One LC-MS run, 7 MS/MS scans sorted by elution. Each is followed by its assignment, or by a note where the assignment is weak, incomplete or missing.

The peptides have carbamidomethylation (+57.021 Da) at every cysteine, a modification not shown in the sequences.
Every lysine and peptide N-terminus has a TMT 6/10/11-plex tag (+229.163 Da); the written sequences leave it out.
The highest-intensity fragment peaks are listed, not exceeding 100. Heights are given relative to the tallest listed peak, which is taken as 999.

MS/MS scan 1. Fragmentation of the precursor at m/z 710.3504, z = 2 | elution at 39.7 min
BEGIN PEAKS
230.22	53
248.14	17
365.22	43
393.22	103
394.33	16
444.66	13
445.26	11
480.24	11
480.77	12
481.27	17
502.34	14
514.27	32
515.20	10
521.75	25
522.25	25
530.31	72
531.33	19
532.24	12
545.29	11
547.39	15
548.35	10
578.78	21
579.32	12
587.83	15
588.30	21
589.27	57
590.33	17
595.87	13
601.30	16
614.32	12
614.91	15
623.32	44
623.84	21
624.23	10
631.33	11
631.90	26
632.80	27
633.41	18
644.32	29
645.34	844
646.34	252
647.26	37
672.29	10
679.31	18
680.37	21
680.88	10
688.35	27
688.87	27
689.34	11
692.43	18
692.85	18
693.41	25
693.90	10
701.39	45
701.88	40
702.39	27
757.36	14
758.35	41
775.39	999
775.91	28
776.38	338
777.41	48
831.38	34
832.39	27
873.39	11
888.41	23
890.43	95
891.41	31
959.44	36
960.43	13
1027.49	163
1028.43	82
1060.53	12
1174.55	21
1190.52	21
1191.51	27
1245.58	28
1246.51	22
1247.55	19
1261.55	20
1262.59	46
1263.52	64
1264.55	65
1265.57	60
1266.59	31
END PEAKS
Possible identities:
- YHDWGATNAR, 99%
What each peak is: 365.22 a1+, 393.22 b1+, 394.33 b1+ M+1, 530.31 b2+, 531.33 b2+ M+1, 589.27 y6+, 590.33 y6+ M+1, 645.34 b3+, 646.34 b3+ M+1, 701.39 precursor-H2O++, 758.35 y7-NH3+, 775.39 y7+, 831.38 b4+, 888.41 b5+, 890.43 y8+, 891.41 y8+ M+1, 959.44 b6+, 960.43 b6+ M+1, 1027.49 y9+, 1028.43 y9+ M+1, 1174.55 b8+, 1245.58 b9+, 1246.51 b9+ M+1

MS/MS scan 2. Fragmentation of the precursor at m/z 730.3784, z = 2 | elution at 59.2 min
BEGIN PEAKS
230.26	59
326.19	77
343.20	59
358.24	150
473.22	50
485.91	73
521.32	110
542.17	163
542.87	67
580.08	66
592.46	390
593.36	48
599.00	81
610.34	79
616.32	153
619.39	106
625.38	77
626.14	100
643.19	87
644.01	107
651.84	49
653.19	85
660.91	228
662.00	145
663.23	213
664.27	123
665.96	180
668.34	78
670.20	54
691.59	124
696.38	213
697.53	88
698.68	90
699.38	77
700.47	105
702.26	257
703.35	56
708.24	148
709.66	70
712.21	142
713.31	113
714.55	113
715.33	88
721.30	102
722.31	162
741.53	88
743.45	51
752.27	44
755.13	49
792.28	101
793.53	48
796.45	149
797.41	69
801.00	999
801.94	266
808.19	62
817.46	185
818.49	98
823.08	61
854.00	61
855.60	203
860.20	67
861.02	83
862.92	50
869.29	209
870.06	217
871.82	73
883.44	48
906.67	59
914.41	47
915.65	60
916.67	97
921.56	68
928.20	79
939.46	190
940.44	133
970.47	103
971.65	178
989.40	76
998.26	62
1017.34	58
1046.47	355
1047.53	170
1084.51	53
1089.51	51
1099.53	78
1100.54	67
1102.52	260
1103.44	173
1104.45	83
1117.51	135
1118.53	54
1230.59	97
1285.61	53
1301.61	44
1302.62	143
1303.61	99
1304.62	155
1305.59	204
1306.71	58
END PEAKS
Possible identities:
- QYFQSSFPAR, 90%
What each peak is: 326.19 y3-NH3+, 343.20 y3+, 358.24 b1+, 473.22 y4-NH3+, 521.32 b2+, 668.34 b3+, 721.30 precursor-H2O++, 792.28 y7+, 796.45 b4+, 797.41 b4+ M+1, 883.44 b5+, 921.56 y8-H2O+, 939.46 y8+, 940.44 y8+ M+1, 970.47 b6+, 1084.51 y9-H2O+, 1089.51 a7+, 1099.53 b7-H2O+, 1102.52 y9+, 1103.44 y9+ M+1, 1117.51 b7+, 1118.53 b7+ M+1, 1285.61 b9+

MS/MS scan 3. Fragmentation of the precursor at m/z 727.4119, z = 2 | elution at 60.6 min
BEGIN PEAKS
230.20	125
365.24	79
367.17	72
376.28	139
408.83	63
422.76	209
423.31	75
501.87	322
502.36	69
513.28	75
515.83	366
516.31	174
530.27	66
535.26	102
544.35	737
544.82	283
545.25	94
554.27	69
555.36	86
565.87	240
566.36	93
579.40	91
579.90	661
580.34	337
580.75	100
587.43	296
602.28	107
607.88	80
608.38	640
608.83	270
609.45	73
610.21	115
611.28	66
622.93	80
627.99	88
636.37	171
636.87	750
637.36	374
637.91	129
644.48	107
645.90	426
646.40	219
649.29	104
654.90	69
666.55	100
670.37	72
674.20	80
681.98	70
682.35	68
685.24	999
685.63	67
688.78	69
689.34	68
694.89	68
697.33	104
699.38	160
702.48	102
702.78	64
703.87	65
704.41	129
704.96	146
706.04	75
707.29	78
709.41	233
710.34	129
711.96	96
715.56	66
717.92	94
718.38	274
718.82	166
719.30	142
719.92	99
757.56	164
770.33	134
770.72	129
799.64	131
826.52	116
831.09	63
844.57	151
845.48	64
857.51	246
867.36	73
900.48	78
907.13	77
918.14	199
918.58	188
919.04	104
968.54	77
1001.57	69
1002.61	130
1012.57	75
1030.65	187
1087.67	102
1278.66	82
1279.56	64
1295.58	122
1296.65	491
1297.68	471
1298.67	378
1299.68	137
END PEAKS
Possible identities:
- KGLSWGAGGY, 99%
What each peak is: 367.17 y4+, 515.83 b5++, 544.35 b6++, 579.90 b7++, 587.43 b1+, 608.38 b8++, 610.21 y6+, 636.87 b9++, 644.48 b2+, 697.33 y7+, 718.38 precursor-H2O++, 757.56 b3+, 826.52 b4-H2O+, 844.57 b4+, 845.48 b4+ M+1, 867.36 y9+, 1012.57 b5-H2O+, 1030.65 b5+, 1087.67 b6+

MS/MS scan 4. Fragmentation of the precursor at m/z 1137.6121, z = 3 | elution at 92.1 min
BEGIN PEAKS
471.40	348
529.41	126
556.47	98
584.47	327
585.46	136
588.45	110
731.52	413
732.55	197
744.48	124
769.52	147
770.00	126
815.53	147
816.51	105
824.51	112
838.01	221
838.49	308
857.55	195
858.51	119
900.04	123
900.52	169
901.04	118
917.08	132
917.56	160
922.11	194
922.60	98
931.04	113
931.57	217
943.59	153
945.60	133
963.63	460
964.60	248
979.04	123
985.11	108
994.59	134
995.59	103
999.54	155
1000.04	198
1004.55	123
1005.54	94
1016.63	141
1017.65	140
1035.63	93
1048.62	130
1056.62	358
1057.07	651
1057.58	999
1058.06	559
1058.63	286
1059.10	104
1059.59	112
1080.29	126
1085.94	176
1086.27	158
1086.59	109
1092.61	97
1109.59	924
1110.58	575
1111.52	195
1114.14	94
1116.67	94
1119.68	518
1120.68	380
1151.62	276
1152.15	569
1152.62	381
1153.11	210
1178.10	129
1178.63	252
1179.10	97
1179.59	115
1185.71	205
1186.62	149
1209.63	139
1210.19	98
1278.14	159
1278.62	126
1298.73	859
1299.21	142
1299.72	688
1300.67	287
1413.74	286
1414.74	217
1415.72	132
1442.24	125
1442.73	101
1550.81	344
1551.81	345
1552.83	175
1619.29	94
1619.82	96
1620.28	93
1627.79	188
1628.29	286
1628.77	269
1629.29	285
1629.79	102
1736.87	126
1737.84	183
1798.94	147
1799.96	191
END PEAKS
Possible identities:
- GLENTLHDAKHWHDIELQNLGAVVSR, 99%
What each peak is: 529.41 b3+, 588.45 y6+, 744.48 b5+ or y17+++, 769.52 b10++, 815.53 y8+, 838.01 b11++, 857.55 b6+, 858.51 b6+ M+1, 931.04 b12++, 943.59 y9+, 994.59 b7+, 995.59 b7+ M+1, 999.54 b13++, 1056.62 y10+, 1057.07 b14++, 1109.59 b8+, 1110.58 b8+ M+1, 1151.62 y18++, 1152.62 a9+, 1178.10 b16++, 1185.71 y11+, 1186.62 y11+ M+1, 1209.63 y19++, 1278.14 y20++, 1298.73 y12+, 1413.74 y13+, 1414.74 y13+ M+1, 1442.24 y23++, 1550.81 y14+, 1551.81 y14+ M+1, 1736.87 y15+

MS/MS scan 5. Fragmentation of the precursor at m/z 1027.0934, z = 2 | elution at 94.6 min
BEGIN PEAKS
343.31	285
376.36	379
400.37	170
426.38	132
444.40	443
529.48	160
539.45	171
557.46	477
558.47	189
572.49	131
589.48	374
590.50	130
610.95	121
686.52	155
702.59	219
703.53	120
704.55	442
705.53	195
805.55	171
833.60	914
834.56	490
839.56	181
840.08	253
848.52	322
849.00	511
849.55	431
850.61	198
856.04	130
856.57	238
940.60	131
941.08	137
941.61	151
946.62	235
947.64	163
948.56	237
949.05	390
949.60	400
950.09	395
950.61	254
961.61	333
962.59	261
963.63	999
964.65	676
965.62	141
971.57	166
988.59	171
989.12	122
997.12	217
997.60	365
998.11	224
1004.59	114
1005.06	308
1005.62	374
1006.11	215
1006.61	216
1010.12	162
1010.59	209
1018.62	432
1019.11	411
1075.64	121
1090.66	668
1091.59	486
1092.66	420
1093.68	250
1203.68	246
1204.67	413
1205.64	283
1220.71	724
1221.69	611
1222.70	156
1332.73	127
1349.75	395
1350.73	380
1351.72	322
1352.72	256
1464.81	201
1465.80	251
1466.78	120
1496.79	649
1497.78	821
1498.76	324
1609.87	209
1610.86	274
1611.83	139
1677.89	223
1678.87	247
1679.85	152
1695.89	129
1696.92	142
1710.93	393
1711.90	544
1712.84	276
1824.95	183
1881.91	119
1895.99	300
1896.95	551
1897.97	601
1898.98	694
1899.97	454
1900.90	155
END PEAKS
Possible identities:
- LTIFEQENFLGRK, 99%
What each peak is: 343.31 b1+, 376.36 y1+, 426.38 b2-H2O+, 444.40 b2+, 529.48 a3+, 539.45 b3-H2O+, 557.46 b3+, 558.47 b3+ M+1, 572.49 y3-NH3+, 589.48 y3+, 590.50 y3+ M+1, 610.95 y8++, 686.52 b4-H2O+, 702.59 y4+, 703.53 y4+ M+1, 704.55 b4+, 705.53 b4+ M+1, 805.55 a5+ or y11++, 833.60 b5+, 834.56 b5+ M+1, 839.56 b12++, 849.55 y5+, 850.61 y5+ M+1, 856.04 y12++, 946.62 y6-NH3+, 947.64 y6-NH3+ M+1, 961.61 b6+, 962.59 b6+ M+1, 963.63 y6+, 964.65 y6+ M+1, 1075.64 y7-NH3+, 1090.66 b7+, 1091.59 b7+ M+1, 1092.66 y7+, 1093.68 y7+ M+1, 1203.68 y8-NH3+, 1204.67 b8+, 1205.64 b8+ M+1, 1220.71 y8+, 1221.69 y8+ M+1, 1332.73 y9-NH3+, 1349.75 y9+, 1350.73 y9+ M+1, 1464.81 b10+, 1496.79 y10+, 1609.87 y11+, 1677.89 b12+, 1678.87 b12+ M+1, 1710.93 y12+

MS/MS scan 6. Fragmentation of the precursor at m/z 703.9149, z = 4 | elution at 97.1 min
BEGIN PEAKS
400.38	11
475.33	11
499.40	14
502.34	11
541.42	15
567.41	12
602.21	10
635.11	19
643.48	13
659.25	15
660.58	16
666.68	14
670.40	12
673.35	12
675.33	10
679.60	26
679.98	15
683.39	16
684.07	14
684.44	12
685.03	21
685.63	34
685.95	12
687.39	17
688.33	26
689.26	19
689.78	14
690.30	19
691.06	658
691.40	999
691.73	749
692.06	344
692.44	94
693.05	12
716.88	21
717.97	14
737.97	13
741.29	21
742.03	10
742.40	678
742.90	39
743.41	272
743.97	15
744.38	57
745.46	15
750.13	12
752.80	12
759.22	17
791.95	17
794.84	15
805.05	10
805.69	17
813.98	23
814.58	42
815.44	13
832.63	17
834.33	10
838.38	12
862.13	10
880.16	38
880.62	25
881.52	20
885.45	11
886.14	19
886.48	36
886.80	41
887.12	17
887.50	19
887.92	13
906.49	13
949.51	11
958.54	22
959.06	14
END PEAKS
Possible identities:
- AVVQDPALKPLALVYGEATSRR, 90%
What each peak is: 691.06 b9++ or y17+++, 716.88 y13++, 742.40 b5+, 886.48 y14-H2O++

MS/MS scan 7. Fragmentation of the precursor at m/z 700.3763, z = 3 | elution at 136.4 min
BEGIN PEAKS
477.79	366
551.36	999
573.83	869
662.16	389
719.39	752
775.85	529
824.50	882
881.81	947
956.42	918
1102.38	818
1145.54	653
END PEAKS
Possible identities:
- VLEGAWIFYELPNYR, 60%
What each peak is: 477.79 y7++, 551.36 y8++, 662.16 y5+, 719.39 b10++, 775.85 b11++, 824.50 b12++, 881.81 b13++, 1145.54 b8+

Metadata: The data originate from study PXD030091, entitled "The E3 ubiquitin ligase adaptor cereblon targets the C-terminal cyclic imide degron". Species in the dataset: Homo sapiens and Bos taurus. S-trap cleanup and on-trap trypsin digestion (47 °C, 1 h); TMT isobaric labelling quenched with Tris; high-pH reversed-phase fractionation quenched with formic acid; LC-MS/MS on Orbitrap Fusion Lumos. Conditions of this sample: material: eye lens; extract: tryptic peptides, high-pH reversed-phase fraction; fraction: 4. Protein digestion was performed with trypsin. The instrument in this experiment was Orbitrap Fusion Lumos; ions were fragmented by CID. Fragments were measured at unit resolution, so match them within 0.5 m/z.